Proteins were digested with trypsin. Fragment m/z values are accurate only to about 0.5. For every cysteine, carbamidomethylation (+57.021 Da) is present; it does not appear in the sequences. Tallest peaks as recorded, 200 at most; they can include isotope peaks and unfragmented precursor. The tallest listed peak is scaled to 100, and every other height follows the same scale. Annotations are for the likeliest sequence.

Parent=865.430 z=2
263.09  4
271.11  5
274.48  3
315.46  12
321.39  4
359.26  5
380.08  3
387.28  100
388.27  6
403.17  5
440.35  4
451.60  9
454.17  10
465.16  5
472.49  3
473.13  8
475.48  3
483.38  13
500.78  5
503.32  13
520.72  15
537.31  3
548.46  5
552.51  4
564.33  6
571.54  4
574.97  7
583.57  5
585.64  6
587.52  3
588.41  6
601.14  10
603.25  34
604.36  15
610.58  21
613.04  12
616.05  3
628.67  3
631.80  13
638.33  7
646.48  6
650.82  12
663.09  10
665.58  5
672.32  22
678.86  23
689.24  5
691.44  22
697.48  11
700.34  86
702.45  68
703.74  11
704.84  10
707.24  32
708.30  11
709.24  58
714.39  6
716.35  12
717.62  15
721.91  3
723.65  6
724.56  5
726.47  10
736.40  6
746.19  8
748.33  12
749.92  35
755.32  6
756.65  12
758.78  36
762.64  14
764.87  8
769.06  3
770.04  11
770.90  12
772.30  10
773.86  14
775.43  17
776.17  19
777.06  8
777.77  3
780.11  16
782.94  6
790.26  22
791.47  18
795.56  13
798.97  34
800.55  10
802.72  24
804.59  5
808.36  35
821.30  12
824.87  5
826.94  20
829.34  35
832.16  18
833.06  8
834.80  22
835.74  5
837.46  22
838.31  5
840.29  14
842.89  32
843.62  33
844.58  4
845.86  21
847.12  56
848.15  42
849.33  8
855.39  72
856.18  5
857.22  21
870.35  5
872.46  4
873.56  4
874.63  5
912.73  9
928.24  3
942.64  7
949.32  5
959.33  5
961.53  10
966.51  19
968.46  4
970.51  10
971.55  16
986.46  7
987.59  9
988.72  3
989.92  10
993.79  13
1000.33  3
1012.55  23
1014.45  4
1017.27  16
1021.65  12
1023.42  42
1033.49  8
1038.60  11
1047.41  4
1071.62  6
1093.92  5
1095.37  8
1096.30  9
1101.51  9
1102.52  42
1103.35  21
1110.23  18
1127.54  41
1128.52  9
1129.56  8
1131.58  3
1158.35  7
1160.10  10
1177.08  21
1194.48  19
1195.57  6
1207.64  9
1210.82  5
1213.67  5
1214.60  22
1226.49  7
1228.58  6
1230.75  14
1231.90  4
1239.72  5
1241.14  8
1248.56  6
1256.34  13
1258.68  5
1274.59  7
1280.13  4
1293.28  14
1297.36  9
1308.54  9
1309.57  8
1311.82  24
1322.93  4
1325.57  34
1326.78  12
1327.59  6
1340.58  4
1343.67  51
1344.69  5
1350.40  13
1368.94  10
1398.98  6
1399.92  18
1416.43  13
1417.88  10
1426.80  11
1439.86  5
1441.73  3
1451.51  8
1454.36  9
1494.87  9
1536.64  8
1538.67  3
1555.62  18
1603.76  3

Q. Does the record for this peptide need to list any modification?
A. No, there is none to report.

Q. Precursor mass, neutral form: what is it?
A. The neutral mass is 1728.845 Da, from (m/z − 1.00728) × 2.

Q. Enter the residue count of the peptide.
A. The peptide has 15 residues.

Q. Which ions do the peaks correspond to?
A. y_3 at 387.28, y_5 at 603.25, y_6 at 702.45, y_10 at 1102.52, y_12(2+) at 709.24, y_13(2+) at 758.78, b_7 at 870.35, b_10 at 1127.54, b_11 at 1228.58, b_12 at 1343.67, y_9-18 at 970.51, b_12-18 at 1325.57, b_14-17 at 1538.67, a_6 at 714.39, y_3+i at 388.27, y_5+i at 604.36, y_10+i at 1103.35, b_10+i at 1128.52, b_12+i at 1344.69

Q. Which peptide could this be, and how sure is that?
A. LTVWQNQGTVTDPDR, confident

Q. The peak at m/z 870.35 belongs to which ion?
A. The peak at m/z 870.35 is assigned to b_7, which represents the first 7 residues (LTVWQNQ), charge 1+.

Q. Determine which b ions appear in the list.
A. b7, b10, b11 and b12.

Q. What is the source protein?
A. WSC domain-containing protein (M408DRAFT_331974, A0A0C2WC71), residues 131 to 145.

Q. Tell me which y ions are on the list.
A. y3, y5, y6, y10, y12 and y13.